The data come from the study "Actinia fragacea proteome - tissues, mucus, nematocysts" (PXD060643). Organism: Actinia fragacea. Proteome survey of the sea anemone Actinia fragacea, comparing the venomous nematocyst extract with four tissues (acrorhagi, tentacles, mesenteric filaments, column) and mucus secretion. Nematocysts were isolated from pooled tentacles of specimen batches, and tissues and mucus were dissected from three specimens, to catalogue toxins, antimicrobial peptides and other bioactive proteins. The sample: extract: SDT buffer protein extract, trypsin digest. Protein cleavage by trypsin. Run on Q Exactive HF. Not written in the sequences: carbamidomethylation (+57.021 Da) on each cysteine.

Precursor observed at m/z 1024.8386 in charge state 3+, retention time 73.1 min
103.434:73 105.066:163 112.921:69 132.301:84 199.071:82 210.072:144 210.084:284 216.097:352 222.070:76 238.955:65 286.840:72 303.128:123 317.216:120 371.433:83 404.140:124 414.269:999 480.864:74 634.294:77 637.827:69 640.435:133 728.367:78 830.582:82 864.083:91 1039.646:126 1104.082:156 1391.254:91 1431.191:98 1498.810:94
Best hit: SQSSNDTFPTAMHVACAVEVNSVLIPGLK (0.90)
Chemical formula: C132H214N36O44S2
Calculated monoisotopic mass: 3071.5056 Da
Intensity explained: 53%
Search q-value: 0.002
Observed mass: 3071.494 Da
Order taken from the database: S1-Q2, S4-A15, C16-E19, V20-V23, G27-K29
Labelled peaks:
  199.071 b(2)-NH3
  216.097 b(2)
  303.128 b(3)
  317.216 y(3)
  404.140 int SSND
  414.269 y(4)
  640.435 y(6)
  1039.646 y(10)
  1498.810 y(14)